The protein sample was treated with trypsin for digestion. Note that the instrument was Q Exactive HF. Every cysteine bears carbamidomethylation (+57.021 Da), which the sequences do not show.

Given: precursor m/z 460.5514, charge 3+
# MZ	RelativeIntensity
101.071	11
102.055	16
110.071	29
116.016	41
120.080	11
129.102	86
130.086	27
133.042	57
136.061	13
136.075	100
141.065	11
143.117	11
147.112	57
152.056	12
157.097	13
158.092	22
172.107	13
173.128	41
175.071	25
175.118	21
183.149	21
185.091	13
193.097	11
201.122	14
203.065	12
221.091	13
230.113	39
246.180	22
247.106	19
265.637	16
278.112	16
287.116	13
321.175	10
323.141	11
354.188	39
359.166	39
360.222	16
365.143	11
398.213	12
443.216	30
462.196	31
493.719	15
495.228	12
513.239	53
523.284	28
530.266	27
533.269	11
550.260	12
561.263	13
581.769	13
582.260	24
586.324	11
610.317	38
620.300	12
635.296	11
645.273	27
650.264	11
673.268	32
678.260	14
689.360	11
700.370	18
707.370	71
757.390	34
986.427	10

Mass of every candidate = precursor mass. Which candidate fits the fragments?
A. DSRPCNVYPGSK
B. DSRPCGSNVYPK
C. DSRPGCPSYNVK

C, which is DSRPGCPSYNVK. Looking at matched b and y ions, we get 3 for A, 6 for B and 11 for C.

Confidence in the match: very strong, 99%
Peaks accounted for: 129.102 is y1-H2O+; 130.086 is y1-NH3+; 133.042 is immonium C(cam); 136.075 is immonium Y; 147.112 is y1+; 175.071 is a2+; 203.065 is b2+; 246.180 is y2+; 354.188 is y6++; 359.166 is b3+; 360.222 is y3+; 365.143 is int SYN; 398.213 is int SRPG; 462.196 is int PSYN; 495.228 is b5-H2O+; 513.239 is b5+; 523.284 is y4+; 561.263 is int PSYNV; 610.317 is y5+; 645.273 is a6+; 673.268 is b6+; 689.360 is y6-H2O+; 707.370 is y6+